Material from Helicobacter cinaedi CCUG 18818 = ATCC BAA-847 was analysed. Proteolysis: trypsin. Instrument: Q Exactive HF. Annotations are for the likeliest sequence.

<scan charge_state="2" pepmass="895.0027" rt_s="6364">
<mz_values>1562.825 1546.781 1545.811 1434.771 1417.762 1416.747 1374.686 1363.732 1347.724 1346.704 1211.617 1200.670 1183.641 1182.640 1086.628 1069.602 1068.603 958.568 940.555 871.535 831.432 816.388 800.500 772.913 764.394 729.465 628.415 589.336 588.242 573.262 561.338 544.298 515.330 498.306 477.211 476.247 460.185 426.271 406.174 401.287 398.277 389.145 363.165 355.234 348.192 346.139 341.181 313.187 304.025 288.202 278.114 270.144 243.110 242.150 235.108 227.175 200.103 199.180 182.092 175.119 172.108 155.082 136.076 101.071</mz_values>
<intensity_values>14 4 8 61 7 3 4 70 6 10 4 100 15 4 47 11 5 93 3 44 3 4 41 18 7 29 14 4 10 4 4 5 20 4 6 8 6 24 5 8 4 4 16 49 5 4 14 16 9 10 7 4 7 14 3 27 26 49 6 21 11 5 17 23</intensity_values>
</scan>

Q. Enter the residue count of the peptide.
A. 16 amino acid residues.

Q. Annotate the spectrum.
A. [(175.119, "y1 +R"), (288.202, "y2 +L"), (401.287, "y3 +L"), (515.330, "y4 +N"), (628.415, "y5 +L"), (729.465, "y6 +T"), (800.500, "y7 +A"), (871.535, "y8 +A"), (958.568, "y9 +S"), (1086.628, "y10 +Q"), (1200.670, "y11 +N"), (1363.732, "y12 +Y"), (1434.771, "y13 +A"), (1562.825, "y14 +Q"), (227.175, "b2 +LI"), (355.234, "b3 +Q"), (426.271, "b4 +A"), (589.336, "b5 +Y"), (831.432, "b7 +NQ"), (498.306, "y4-NH3"), (940.555, "y9-H2O"), (1069.602, "y10-NH3"), (1183.641, "y11-NH3"), (1346.704, "y12-NH3"), (1416.747, "y13-H2O"), (1545.811, "y14-NH3"), (772.913, "y14-H2O²⁺"), (199.180, "a2"), (398.277, "a4"), (561.338, "a5"), (172.108, "int QA-CO"), (200.103, "int QA"), (235.108, "int AY"), (242.150, "int IQ"), (243.110, "int NQ"), (278.114, "int YN"), (313.187, "int IQA"), (363.165, "int QAY"), (406.174, "int YNQ"), (476.247, "int IQAY"), (477.211, "int QAYN"), (101.071, "immonium Q"), (136.076, "immonium Y")]

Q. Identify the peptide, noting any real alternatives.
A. LIQAYNQSAATLNLLR
Estimated confidence: 99%

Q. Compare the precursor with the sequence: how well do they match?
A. The error is +0.8 ppm, given a calculated m/z of 895.0020.